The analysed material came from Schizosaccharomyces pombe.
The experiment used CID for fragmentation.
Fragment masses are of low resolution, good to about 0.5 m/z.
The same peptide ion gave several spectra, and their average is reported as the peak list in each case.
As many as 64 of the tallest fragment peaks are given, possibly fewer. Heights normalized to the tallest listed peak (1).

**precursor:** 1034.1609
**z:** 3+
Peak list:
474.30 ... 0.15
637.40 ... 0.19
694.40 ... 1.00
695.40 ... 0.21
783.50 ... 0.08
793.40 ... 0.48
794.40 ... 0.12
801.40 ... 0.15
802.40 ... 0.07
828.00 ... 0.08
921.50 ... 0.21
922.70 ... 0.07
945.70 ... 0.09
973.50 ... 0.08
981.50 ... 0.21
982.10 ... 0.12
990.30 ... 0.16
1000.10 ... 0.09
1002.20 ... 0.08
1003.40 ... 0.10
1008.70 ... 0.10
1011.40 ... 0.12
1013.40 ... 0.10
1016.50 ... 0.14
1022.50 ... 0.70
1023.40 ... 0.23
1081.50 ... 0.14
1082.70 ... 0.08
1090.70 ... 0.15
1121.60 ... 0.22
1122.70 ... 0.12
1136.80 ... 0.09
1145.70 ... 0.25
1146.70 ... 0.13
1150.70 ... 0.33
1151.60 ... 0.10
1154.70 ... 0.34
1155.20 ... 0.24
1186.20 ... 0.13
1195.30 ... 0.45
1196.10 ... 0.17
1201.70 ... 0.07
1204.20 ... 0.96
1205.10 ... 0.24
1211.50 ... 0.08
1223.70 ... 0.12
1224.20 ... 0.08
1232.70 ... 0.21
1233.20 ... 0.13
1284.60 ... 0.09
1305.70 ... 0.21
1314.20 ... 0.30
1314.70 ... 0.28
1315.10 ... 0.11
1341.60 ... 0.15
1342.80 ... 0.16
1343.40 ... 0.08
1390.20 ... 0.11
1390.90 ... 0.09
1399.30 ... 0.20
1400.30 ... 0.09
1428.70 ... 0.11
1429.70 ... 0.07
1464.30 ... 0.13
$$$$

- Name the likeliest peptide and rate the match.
  THM(+15.99)QDATPLSLGQEFSGYVTQVGYGIER - almost certain, 99%

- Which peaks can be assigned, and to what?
  474.30,y4
637.40,y5
694.40,y6
793.40,y7
921.50,y8
1022.50,y9
1121.60,y10
1284.60,y11
1341.60,y12
1428.70,y13
945.70,y17 2+
1002.20,y18 2+
1150.70,y21 2+
801.40,b7
1011.40,b9
1211.50,b11
1090.70,b20 2+
1154.70,b21 2+
1204.20,b22 2+
1232.70,b23 2+
1314.20,b24 2+
1342.80,b25 2+
1399.30,b26 2+
828.00,b15-H2O 2+
981.50,b18-H2O 2+
1145.70,b21-H2O 2+
1195.30,b22-H2O 2+
1223.70,b23-H2O 2+
1390.20,b26-H2O 2+
1081.50,b10-NH3 or b20-H2O 2+
695.40,y6 iso1
794.40,y7 iso1
802.40,b7 iso1
1023.40,y9 iso1
1122.70,y10 iso1
1429.70,y13 iso1

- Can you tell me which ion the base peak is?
  m/z 694.40, ion y6, the last 6 residues (GYGIER), charge 1+.

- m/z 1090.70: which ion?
  m/z 1090.70 is labelled b20 2+, which refers to the first 20 residues (THMQDATPLSLGQEFSGYVT), charge 2+.